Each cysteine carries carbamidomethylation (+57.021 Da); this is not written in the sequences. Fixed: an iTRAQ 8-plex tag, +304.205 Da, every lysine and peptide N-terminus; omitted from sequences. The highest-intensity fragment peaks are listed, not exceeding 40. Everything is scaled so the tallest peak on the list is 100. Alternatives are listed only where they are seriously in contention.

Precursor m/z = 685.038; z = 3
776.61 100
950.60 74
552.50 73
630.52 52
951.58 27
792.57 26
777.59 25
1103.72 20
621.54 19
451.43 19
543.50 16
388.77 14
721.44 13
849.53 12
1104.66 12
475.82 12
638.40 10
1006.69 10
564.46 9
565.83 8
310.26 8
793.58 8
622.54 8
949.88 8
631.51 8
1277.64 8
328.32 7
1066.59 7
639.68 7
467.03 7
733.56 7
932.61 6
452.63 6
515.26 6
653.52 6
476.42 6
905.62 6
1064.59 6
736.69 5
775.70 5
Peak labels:
y4 2+: 388.77
y1: 451.43
y1 isotope: 452.63
b8-H2O 2+: 467.03
b8 2+: 475.82
y7-H2O 2+: 543.50
y7 2+: 552.50
y2: 564.46
b10-H2O 2+: 565.83
b11-H2O 2+: 630.52
b11 2+: 639.68
b5: 721.44
b13-H2O 2+: 736.69
y4: 776.61
y4 isotope: 777.59
b6: 792.57
b6 isotope: 793.58
b7: 849.53
y5: 905.62
b8-H2O: 932.61
b8: 950.60
b8 isotope: 951.58
y6: 1006.69
y7: 1103.72
y7 isotope: 1104.66
b11: 1277.64
Likeliest peptide: SGNSAAGTPTEPDLK
Estimated confidence: confident, 99%
PTMs: only the fixed ones
Monoisotopic mass: 2052.0949 Da
Matched intensity: 84%
Bond coverage: 9 of 14
Precursor neutral mass: 2052.092 Da

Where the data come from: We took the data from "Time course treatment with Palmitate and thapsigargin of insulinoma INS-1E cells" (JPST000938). The sample material stems from Rattus rattus. Experimental condition: material: INS-1E insulinoma cells; strain: INS-1E. enzyme=trypsin. How were the spectra acquired? On LTQ Orbitrap Velos, using CID. The fragment scans are low resolution (about ±0.5 m/z).